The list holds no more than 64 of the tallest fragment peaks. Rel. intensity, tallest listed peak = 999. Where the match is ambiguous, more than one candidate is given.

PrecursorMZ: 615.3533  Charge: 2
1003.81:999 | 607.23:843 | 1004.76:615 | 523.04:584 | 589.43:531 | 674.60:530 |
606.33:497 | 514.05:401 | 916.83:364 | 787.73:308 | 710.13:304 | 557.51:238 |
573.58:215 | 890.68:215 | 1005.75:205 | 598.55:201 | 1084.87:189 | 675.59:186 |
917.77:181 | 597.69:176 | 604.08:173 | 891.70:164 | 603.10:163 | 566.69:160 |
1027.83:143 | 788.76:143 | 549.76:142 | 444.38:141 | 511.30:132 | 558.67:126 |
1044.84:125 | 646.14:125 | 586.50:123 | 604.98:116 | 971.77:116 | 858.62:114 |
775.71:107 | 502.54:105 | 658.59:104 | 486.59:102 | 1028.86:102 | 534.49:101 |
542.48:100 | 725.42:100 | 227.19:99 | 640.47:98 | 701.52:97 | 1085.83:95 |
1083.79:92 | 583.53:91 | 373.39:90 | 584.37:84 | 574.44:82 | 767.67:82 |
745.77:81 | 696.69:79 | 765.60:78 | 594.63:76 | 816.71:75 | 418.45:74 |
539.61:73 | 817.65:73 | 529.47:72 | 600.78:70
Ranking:
1. ILLDDELTAVK (95%)
Modified residues: none; Formula: C55H96N12O19; Calculated monoisotopic mass: 1228.6915 Da; Mass error: +0.5 ppm; Explained intensity: 28%; Backbone bonds with an ion: 4 of 10; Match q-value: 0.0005; Neutral mass: 1228.692 Da; Residues the ladder does not order: D4-L7, T8-V10
Labelled peaks: y4 (418.45); y8 (890.68); y9 (1003.81); y9^2+ (502.54); b2 (227.19); b10 (1083.79); p-H2O^2+ (606.33); p-NH3^2+ (607.23); y9 isotope (1004.76)

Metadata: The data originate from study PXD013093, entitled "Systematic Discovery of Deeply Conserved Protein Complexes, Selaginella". Sample organism: Selaginella moellendorffii. Recorded for this sample: run type: fraction series; material: green tissue; extract: native protein extract, size exclusion chromatography; fraction: SEC fraction 23. Peptides were generated by digestion with trypsin. The instrument used was Orbitrap Fusion Lumos. The fragment scans are low resolution (about ±0.5 m/z).